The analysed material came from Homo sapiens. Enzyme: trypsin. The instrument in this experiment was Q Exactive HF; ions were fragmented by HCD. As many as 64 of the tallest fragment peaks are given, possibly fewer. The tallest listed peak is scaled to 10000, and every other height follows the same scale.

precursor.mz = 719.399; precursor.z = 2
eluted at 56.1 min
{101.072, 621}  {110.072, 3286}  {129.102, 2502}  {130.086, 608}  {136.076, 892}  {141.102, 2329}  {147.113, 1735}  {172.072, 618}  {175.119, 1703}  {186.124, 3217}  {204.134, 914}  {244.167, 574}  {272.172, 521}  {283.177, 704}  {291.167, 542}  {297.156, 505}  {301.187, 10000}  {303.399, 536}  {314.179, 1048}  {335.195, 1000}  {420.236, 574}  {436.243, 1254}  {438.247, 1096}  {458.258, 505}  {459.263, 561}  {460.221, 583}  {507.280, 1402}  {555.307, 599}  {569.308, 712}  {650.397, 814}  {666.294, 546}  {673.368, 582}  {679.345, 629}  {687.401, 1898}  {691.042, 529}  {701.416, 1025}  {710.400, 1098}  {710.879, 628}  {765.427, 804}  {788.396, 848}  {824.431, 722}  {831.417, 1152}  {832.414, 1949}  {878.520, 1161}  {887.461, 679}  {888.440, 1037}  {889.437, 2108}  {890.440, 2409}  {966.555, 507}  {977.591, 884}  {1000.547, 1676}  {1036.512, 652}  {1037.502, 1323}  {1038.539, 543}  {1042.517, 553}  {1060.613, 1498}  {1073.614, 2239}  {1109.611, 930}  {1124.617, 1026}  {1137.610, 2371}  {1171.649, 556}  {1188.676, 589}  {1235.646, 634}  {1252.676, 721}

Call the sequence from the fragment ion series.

Neutral mass 1436.783 Da (precursor m/z 719.399, 2+).

From a start of water plus a proton (19.018), the y ions read from the C-terminal end:
y1 147.113: +128.095 = K
y2 204.134: +57.021 = G
y3 301.187: +97.053 = P
y4 438.247: +137.060 = H
y6 650.397: +212.150 = perhaps L/I + V (order unknown)
y7 765.427: +115.030 = D
y8 878.520: +113.093 = L/I
y9 977.591: +99.071 = V
y10 1124.617: +147.026 = M(+15.99)
y11 1252.676: +128.059 = Q
The gap from the last y ion to the whole peptide (MH+) is 185.11, which corresponds to perhaps G + K (order unknown)

b ladder as read from the N-terminus, with a proton (1.007) as the base:
b ion 186.124: +185.117 = perhaps G + K (order unknown)
b ion 314.179: +128.055 = Q
b ion 673.368: +359.189 = a gap, left open
b ion 788.396: +115.028 = D
b ion 887.461: +99.065 = V
b ion 1000.547: +113.086 = L/I
b ion 1137.610: +137.063 = H
Final b -> MH+ less water: 282.17 = a gap, left open

Sequence with mass gaps: <gap 185.117>QM(+15.99)VLDVLHPGK. Any L could be I.

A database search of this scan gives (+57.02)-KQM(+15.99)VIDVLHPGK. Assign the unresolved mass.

185.117 = (+57.02)-K (calculated 185.116)
Peptide mass: 1436.781 Da (calculated).

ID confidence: 90%
Identified fragments: 101.07 = imm. Q; 110.07 = imm. H; 129.10 = y(1)-H2O; 130.09 = y(1)-NH3; 147.11 = y(1); 186.12 = b(1); 204.13 = y(2); 283.18 = y(3)-H2O; 297.16 = b(2)-NH3; 301.19 = y(3); 314.18 = b(2); 420.24 = y(4)-H2O; 438.25 = y(4); 569.31 = b(9)++; 650.40 = y(6); 673.37 = b(5); 687.40 = parent-CH4SO++; 710.40 = parent-H2O++; 710.88 = parent-NH3++; 765.43 = y(7); 788.40 = b(6); 878.52 = y(8); 887.46 = b(7); 977.59 = y(9); 1000.55 = b(8); 1060.61 = y(10)-CH4SO; 1073.61 = b(9)-CH4SO; 1109.61 = a(9); 1124.62 = y(10); 1137.61 = b(9); 1188.68 = y(11)-CH4SO; 1235.65 = y(11)-NH3; 1252.68 = y(11)